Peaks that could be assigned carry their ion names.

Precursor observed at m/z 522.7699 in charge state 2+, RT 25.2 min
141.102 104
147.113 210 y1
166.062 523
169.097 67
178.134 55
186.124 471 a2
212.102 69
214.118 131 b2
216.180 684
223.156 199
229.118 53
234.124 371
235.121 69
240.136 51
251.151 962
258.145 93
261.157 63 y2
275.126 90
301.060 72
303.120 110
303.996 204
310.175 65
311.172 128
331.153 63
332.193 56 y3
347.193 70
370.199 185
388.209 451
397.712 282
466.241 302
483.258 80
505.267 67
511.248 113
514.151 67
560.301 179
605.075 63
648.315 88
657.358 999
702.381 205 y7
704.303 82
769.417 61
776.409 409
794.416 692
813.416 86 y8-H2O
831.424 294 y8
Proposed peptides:
1. NVEGAELANK	0.99
Formula: C43H73N13O17; Monoisotopic mass: 1043.5247 Da; Error: +0.5 ppm; Explained intensity: 16%; Backbone bonds with an ion: 5 of 9; Protein: Antifreeze protein type IV (afp4, Q4L216); Protein positions: 47-56; Species: Danio rerio; Precursor neutral mass: 1043.525 Da; Residues the ladder does not order: N1-V2, G4-L7

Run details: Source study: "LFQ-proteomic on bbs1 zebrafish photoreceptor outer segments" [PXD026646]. The biological source of the sample is Danio rerio. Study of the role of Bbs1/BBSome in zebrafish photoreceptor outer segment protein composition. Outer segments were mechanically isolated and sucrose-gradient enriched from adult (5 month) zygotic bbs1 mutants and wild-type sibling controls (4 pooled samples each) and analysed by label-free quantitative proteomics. Experimental condition: material: photoreceptor outer segments (retina); genotype: bbs1 knockout; time: adult, 5 months; extract: sucrose gradient enriched outer segments. Digest: trypsin. MS2 spectra: HCD, acquired on Q Exactive HF.